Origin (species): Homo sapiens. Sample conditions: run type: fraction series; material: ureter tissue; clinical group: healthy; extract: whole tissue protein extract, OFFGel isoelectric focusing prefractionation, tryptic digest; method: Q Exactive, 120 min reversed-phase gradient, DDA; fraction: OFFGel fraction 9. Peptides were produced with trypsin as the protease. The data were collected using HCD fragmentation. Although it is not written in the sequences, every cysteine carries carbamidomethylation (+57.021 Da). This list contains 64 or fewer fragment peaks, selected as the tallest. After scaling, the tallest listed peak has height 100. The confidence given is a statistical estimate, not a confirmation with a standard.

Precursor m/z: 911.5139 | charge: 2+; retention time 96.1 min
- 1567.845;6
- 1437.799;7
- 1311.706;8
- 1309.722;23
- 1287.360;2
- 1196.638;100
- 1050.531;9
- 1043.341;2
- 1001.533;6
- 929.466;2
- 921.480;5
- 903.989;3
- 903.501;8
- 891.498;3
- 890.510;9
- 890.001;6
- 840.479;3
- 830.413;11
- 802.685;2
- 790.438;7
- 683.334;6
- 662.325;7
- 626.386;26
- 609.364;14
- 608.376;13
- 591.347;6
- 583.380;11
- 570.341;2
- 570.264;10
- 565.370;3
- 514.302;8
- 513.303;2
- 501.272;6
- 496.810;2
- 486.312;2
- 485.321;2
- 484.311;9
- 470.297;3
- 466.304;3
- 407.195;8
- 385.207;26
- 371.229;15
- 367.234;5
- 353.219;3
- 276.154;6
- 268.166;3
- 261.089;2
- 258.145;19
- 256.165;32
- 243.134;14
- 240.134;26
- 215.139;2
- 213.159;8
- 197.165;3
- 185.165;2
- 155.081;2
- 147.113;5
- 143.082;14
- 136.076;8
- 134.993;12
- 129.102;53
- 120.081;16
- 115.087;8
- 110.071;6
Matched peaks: 115.087 is a1; 120.081 is immonium F; 129.102 is y1-H2O; 136.076 is immonium Y; 143.082 is b1; 147.113 is y1; 155.081 is PG internal; 185.165 is LV-CO internal; 213.159 is LV internal; 215.139 is LE-CO internal; 243.134 is LE internal; 256.165 is b2; 258.145 is y2-H2O; 261.089 is ME internal; 268.166 is LPG internal; 276.154 is y2; 353.219 is LEK-H2O internal; 367.234 is PGLV internal; 371.229 is LEK internal; 385.207 is b3; 407.195 is y3; 484.311 is LEKL internal; 496.810 is b9^2; 513.303 is b4; 514.302 is PGLVF internal; 570.264 is y4; 570.341 is b10^2; 608.376 is b5-H2O; 609.364 is b5-NH3; 626.386 is b5; 683.334 is y5; 830.413 is y6; 840.479 is y14^2; 929.466 is y7; 1196.638 is y10; 1309.722 is y11; 1437.799 is y12
Sequences that fit:
- [+43.0058]-VLEKLPGLVFLYMEK - secure, 99%
Modified residues: carbamylation on the N-terminus | Molecular formula: C87H140N18O22S | Calculated mass: 1821.0110 Da | Explained intensity: 75% | Bonds covered: 12 of 14 | Taxon: Homo sapiens | Precursor neutral mass: 1821.013 Da | Residues the ladder does not order: P6-L8